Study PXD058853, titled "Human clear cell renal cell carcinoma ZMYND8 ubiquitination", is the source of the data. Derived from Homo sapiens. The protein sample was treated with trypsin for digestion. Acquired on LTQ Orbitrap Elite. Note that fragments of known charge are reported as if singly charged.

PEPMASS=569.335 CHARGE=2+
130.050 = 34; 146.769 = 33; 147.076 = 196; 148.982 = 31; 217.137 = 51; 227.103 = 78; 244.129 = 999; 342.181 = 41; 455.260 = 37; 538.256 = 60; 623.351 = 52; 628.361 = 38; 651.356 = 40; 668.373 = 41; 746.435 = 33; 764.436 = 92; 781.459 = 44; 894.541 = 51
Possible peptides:
1. LGGVNNILLPQ - 90%
Modifications: none
Calculated mass: 1136.6554 Da
Matched intensity: 81%
Backbone bonds with an ion: 4 of 10
Protein match: Protein argonaute-2 (AGO2, Q9UKV8)
Position in protein: 571-581
Taxon: Homo sapiens
Precursor neutral mass: 1136.655 Da
Specificity: one end was not made by the enzyme
Order not shown by the fragments: L1-I7
Fragment matches:
  130.050 y1-NH3
  147.076 y1
  227.103 y2-NH3
  244.129 y2
  455.260 int. NNIL
  668.373 b7
  764.436 b8-NH3
  781.459 b8
  894.541 b9